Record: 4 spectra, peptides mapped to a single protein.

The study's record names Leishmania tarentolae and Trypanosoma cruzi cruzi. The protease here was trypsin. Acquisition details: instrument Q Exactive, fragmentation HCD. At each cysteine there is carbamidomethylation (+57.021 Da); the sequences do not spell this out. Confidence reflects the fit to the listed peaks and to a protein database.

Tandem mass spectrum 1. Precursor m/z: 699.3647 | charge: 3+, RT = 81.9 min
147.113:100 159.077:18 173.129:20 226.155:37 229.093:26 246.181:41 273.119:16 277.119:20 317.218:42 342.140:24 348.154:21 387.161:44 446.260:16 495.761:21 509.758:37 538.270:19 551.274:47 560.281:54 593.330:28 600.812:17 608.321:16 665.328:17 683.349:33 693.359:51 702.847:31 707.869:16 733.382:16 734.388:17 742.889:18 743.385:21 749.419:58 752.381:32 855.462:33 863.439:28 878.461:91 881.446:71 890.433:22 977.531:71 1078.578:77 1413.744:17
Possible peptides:
1) ASNNPKAPTHTVEGVFEAVK | 99%
Ion assignments: 147.113 = y1 | 878.461 = y8 | 1078.578 = y10 | 977.531 = y9 | 881.446 = b9 | 749.419 = y7 | 560.281 = b11²⁺ | 693.359 = parent-H2O³⁺ | 551.274 = b11-H2O²⁺ | 387.161 = b4 | 317.218 = y3 | 246.181 = y2 | 509.758 = b10²⁺ | 226.155 = PK internal | 855.462 = y16²⁺ | 683.349 = b7 | 752.381 = b15²⁺ | 702.847 = b14²⁺ | 593.330 = y5 | 863.439 = b9-H2O | 229.093 = NN internal | 890.433 = b17²⁺ | 348.154 = FEA internal | 743.385 = y14²⁺+i | 277.119 = FE internal | 159.077 = b2 | 742.889 = y14²⁺ | 665.328 = PTHTVE internal | 600.812 = b12-H2O²⁺ | 1413.744 = y13 | 608.321 = y11²⁺ | 273.119 = b3 | 446.260 = y4

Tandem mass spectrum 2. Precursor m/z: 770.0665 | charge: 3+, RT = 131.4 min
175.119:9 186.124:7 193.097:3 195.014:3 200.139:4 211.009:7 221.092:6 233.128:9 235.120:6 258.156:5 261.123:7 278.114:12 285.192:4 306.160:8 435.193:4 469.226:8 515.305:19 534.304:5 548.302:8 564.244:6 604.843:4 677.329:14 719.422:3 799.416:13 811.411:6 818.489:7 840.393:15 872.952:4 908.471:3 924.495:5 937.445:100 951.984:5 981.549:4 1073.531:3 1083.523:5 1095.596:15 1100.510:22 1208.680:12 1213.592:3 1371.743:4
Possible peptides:
1) GKVPHSLVYNIYPYLEEMR | 99%
Ion assignments: 937.445 = y7 | 1100.510 = y8 | 1095.596 = b10 | 840.393 = y6 | 677.329 = y5 | 278.114 = YN internal | 1208.680 = b11 | 233.128 = YP-CO internal | 175.119 = y1 | 306.160 = y2 | 548.302 = b10²⁺ | 469.226 = y7²⁺ | 261.123 = YP internal | 818.489 = b8 | 186.124 = b2 | 235.120 = PH internal | 564.244 = y4 | 534.304 = PHSLV internal | 1371.743 = b12 | 285.192 = b3 | 981.549 = b9 | 604.843 = b11²⁺ | 719.422 = b7 | 1213.592 = y9

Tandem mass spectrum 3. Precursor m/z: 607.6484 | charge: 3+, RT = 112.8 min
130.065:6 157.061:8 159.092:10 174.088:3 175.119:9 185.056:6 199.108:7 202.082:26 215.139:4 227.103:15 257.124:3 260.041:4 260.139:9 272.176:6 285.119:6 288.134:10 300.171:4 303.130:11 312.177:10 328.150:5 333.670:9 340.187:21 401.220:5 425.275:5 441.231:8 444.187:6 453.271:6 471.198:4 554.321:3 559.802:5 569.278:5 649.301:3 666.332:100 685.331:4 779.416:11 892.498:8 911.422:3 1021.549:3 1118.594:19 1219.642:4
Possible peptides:
1) SNTWLTPELIPQEHR | 99%
Ion assignments: 666.332 = y5 | 202.082 = b2 | 340.187 = PEL internal | 1118.594 = y9 | 227.103 = PE internal | 303.130 = b3 | 779.416 = y6 | 288.134 = TW internal | 312.177 = y2 | 159.092 = imm(W) | 260.139 = TW-CO internal | 333.670 = y5²⁺ | 175.119 = y1 | 441.231 = LTPE internal | 892.498 = y7 | 199.108 = TP internal | 453.271 = PELI internal | 285.119 = b3-H2O | 185.056 = b2-NH3 | 272.176 = WL-CO internal | 569.278 = y4 | 401.220 = TWL internal | 328.150 = TPE internal | 559.802 = y9²⁺ | 685.331 = b6-H2O | 300.171 = WL internal | 1219.642 = y10 | 471.198 = b4-H2O | 215.139 = LT internal | 1021.549 = y8 | 649.301 = y5-NH3 | 911.422 = b8-H2O | 174.088 = a2

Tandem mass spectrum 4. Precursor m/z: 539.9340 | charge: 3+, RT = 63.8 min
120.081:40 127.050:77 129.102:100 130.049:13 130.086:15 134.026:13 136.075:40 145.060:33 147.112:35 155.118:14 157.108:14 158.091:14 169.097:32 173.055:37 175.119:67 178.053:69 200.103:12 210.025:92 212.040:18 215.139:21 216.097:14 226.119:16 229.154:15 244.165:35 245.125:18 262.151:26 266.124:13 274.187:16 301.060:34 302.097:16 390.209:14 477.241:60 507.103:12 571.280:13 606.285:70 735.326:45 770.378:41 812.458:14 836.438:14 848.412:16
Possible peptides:
1) GDELRAQLEESQSR | 99%
Ion assignments: 606.285 = y5 | 175.119 = y1 | 477.241 = y4 | 735.326 = y6 | 770.378 = b7 | 173.055 = b2 | 145.060 = a2 | 262.151 = y2 | 245.125 = y2-NH3 | 302.097 = b3 | 848.412 = y7 | 390.209 = y3 | 158.091 = y1-NH3 | 157.108 = y1-H2O | 571.280 = b5

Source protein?
Uncharacterized protein (LtaPh_3618400, A0A640KW77, Leishmania tarentolae).

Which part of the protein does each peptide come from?
SNTWLTPELIPQEHR (119-133), ASNNPKAPTHTVEGVFEAVK (258-277), GKVPHSLVYNIYPYLEEMR (290-308), GDELRAQLEESQSR (369-382).

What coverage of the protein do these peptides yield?
Of the 431 residues in the protein, the peptides cover 68, or 16%.